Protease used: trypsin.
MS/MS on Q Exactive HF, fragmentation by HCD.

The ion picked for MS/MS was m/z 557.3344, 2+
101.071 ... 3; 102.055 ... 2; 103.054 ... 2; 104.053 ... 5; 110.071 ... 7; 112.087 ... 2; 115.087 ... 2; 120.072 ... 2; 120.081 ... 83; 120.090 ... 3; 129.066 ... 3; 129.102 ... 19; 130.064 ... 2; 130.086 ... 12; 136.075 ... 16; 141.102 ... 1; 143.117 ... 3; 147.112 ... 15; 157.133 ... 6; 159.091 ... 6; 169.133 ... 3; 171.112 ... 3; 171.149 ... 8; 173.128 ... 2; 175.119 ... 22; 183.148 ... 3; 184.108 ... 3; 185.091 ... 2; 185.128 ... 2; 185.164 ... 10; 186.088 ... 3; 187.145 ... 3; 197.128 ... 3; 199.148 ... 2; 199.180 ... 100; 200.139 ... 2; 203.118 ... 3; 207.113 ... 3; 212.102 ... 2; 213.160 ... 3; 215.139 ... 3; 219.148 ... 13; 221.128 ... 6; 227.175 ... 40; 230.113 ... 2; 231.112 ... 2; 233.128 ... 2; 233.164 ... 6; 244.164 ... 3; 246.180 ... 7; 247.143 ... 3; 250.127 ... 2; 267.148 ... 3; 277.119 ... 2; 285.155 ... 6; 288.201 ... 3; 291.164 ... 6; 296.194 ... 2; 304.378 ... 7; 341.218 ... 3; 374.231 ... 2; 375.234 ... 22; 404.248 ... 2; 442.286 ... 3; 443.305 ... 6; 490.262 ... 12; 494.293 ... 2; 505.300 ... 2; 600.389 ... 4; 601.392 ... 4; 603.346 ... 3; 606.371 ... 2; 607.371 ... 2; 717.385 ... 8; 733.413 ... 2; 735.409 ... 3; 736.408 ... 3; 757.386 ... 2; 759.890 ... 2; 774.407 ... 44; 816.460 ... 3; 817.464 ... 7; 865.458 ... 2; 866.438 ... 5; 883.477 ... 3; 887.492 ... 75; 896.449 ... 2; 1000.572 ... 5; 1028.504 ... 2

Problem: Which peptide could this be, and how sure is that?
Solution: LILGNIDSLR (99%)

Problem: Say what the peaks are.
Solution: imm. R-NH3 at 112.087, internal-LG-CO at 143.117, internal-LG at 171.112, y1+ at 175.119, a2+ at 199.180, b2+ at 227.175, internal-LGN at 285.155, y2+ at 288.201, y3+ at 375.234, y4+ at 490.262, b5-NH3+ at 494.293, y5+ at 603.346, y6+ at 717.385, y7-NH3+ at 757.386, y7+ at 774.407, y8+ at 887.492, y9+ at 1000.572